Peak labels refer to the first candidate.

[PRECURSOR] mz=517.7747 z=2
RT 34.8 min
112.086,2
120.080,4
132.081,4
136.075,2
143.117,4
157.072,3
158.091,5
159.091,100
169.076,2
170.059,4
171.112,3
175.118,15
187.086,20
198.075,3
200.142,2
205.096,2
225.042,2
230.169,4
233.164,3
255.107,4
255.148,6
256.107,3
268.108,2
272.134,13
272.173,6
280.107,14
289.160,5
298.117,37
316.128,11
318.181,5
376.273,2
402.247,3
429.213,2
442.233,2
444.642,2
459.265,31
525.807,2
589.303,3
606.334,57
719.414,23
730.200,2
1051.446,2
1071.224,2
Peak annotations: 175.118 (y1), 289.160 (y2), 402.247 (y3), 459.265 (y4), 606.334 (y5), 719.414 (y6), 316.128 (b2), 429.213 (b3), 158.091 (y1-NH3), 272.134 (y2-NH3), 589.303 (y5-NH3), 298.117 (b2-H2O), 143.117 (internal GI-CO), 171.112 (internal GI), 205.096 (internal FG), 318.181 (internal LFG), 112.086 (R-NH3 immonium), 120.080 (F immonium), 159.091 (W immonium)
Suggested sequence: (ac)-SWLFGINR
Certainty: 99%
Close rivals: none close
Chemical formula: C49H71N13O12; Calculated mass: 1033.5345 Da; Error: +0.3 ppm; Explained intensity: 77%; Bonds covered: 6 of 7; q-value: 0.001; Protein's organism: Gallus gallus; Observed mass: 1033.535 Da

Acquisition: Sample organism: Gallus gallus. Sample details: strain: specific-pathogen-free chicken; material: bursa of Fabricius; fraction: 8. Protease used: trypsin. Instrument: Q Exactive Plus, HCD.